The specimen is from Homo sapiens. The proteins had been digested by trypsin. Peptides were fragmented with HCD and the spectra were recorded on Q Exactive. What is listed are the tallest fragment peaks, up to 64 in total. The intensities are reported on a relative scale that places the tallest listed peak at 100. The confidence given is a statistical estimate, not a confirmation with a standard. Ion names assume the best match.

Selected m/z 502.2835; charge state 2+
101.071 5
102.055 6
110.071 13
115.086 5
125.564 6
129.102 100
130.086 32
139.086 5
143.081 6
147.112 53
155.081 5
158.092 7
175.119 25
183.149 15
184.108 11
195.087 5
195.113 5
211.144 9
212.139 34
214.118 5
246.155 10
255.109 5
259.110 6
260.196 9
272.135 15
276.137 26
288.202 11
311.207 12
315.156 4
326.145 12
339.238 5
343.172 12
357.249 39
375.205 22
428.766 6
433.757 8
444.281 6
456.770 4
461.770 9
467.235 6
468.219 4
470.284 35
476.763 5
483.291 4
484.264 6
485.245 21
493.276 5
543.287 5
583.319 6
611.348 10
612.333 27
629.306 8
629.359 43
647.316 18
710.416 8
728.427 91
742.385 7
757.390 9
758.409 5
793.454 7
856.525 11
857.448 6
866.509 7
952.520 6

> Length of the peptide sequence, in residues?
Residues: 9.

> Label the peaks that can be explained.
mz,ion
129.102,y1-H2O
728.427,y7
147.112,y1
629.359,y6
357.249,y3
470.284,parent-CH4SO^2+
212.139,b2-CH4SO
130.086,y1-NH3
612.333,y6-NH3
276.137,b2
375.205,b3
647.316,b6
272.135,b5-NH3^2+
183.149,PL-CO internal
311.207,b3-CH4SO
856.525,y8
611.348,y6-H2O
211.144,PL internal
260.196,y2
710.416,y7-H2O
629.306,b6-H2O
793.454,b8-CH4SO
428.766,y8^2+
444.281,y4
259.110,b2-NH3
857.448,b8
583.319,b6-CH4SO
339.238,y3-H2O
101.071,imm(Q)
493.276,parent-H2O^2+
315.156,b6-H2O^2+
483.291,y5-H2O

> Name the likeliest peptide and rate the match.
M[Oxidation]KVQGSPLK
Certainty: almost certain, 99%
Could also be: nothing close

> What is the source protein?
A-kinase anchor protein 12 (AKAP12, Q02952), residues 509 to 517.

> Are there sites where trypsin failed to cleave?
1 missed: after K2.

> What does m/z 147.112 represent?
m/z 147.112 is due to y1, that is, the last residue (K), charge 1+.

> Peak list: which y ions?
y1, y2, y3, y4, y6, y7 and y8.